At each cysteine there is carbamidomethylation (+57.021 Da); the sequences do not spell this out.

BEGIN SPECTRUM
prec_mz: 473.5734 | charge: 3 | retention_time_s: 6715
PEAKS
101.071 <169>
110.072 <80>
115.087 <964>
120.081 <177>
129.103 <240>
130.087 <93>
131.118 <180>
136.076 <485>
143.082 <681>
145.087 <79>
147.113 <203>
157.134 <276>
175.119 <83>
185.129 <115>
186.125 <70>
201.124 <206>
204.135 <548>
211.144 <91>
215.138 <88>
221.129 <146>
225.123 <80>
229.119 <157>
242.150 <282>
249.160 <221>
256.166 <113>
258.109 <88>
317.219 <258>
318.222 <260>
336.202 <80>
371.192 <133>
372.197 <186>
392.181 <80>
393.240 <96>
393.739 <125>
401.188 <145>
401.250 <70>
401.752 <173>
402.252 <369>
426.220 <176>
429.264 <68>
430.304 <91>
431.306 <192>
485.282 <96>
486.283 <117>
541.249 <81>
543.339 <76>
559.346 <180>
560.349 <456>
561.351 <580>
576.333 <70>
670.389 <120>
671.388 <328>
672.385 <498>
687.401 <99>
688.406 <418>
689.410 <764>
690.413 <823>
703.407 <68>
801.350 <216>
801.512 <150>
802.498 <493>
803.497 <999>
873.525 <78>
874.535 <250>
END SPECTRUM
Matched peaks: [(175.119, "y1 +R"), (145.087, "y2^2 +N"), (426.220, "y3 +H"), (541.249, "y4 +D"), (801.350, "y6 +PY"), (401.188, "y6^2"), (392.181, "b3 +YID"), (249.160, "a2"), (110.072, "immonium H"), (136.076, "immonium Y")]
Shortlist:
1. YIDILPYDHNR: 0.90
Modified residues: none
Elemental formula: C65H95N17O19
Calculated monoisotopic mass: 1417.6990 Da
Share of listed intensity explained: 11%
Measured neutral mass: 1417.698 Da
Order taken from the database: Y1-D3, P6-Y7

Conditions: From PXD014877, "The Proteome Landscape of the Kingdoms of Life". Digestion enzyme: trypsin. Acquisition details: instrument Q Exactive, fragmentation HCD.